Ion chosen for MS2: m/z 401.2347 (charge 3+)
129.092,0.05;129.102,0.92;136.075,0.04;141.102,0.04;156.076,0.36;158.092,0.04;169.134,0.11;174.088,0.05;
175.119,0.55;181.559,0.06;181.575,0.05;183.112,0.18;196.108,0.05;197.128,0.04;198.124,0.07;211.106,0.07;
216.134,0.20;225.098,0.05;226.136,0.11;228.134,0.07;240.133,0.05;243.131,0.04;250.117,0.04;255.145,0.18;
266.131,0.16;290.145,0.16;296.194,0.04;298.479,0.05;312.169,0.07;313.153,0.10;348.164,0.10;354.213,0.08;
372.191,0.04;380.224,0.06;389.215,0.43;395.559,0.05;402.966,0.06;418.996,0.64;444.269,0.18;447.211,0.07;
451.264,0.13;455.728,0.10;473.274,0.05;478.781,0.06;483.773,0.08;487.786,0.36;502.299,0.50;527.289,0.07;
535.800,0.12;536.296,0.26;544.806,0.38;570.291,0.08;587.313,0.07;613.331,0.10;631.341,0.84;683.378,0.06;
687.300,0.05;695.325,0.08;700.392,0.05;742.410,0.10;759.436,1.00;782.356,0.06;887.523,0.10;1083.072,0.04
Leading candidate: LNSKKEIVDR (confidence 0.99)
PTMs: none
Elemental formula: C51H92N16O17
Share of listed intensity explained: 57%
Species: Homo sapiens
Cleavage: one end was not made by the enzyme
Residues whose order the peaks leave open: none
Peak annotations:
| m/z | ion |
|---|---|
| 158.092 | y1-NH3 |
| 175.119 | y1 |
| 198.124 | internal-SK-H2O |
| 211.106 | b2-NH3 |
| 216.134 | internal-SK |
| 228.134 | b2 |
| 243.131 | internal-EI |
| 290.145 | y2 |
| 372.191 | y3-NH3 |
| 380.224 | y6++ |
| 389.215 | y3 |
| 395.559 | precursor-NH3+++ |
| 444.269 | y7++ |
| 473.274 | internal-SKKE |
| 478.781 | y8-H2O++ |
| 487.786 | y8++ |
| 502.299 | y4 |
| 535.800 | y9-H2O++ |
| 536.296 | y9-NH3++ |
| 544.806 | y9++ |
| 613.331 | y5-H2O |
| 631.341 | y5 |
| 683.378 | b6-NH3 |
| 700.392 | b6 |
| 742.410 | y6-NH3 |
| 759.436 | y6 |
| 887.523 | y7 |

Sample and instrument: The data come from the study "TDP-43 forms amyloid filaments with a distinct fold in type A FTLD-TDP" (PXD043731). The sample was taken from Homo sapiens. Proteins were cut into peptides with chymotrypsin. Instrument = Orbitrap Eclipse; fragmentation = HCD.